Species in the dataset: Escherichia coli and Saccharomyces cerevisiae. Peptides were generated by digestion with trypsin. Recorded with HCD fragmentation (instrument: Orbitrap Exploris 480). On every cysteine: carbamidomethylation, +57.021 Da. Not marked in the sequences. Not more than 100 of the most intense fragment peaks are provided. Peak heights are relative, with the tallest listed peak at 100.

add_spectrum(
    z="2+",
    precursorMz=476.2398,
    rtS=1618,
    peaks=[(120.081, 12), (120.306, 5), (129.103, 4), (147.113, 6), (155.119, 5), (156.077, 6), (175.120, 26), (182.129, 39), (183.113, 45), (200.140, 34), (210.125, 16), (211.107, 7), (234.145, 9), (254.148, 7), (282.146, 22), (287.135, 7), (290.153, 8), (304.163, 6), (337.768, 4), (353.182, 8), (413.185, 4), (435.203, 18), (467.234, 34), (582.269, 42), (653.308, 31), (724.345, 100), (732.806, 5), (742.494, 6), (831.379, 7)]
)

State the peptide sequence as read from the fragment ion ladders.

The precursor appears at m/z 476.2398 with charge 2+; its neutral mass is 950.465 Da.

Here is the y series, read from the C-terminus and starting from water plus a proton (19.018):
y1 175.120: +156.102 = R
y2 304.163: +129.043 = E
y3 435.203: +131.040 = M
y4 582.269: +147.066 = F
y5 653.308: +71.039 = A
y6 724.345: +71.037 = A
MH+ exceeds the last y ion by 227.13, corresponding to a gap consistent with A + R, or L/I + N, or Q + V

These steps get as far as {227.13}AAFMER, leaving the gaps open.

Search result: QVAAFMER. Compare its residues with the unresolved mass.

Gap 227.13 -> QV (227.127)
Peptide mass: 950.464 Da (calculated).

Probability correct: 0.99
Identified fragments: 120.081 (immonium F) | 175.120 (y1) | 200.140 (a2) | 210.125 (b2-H2O) | 211.107 (b2-NH3) | 282.146 (b3-NH3) | 287.135 (y2-NH3) | 290.153 (internal AAF) | 304.163 (y2) | 353.182 (b4-NH3) | 435.203 (y3) | 467.234 (precursor-H2O++) | 582.269 (y4) | 653.308 (y5) | 724.345 (y6)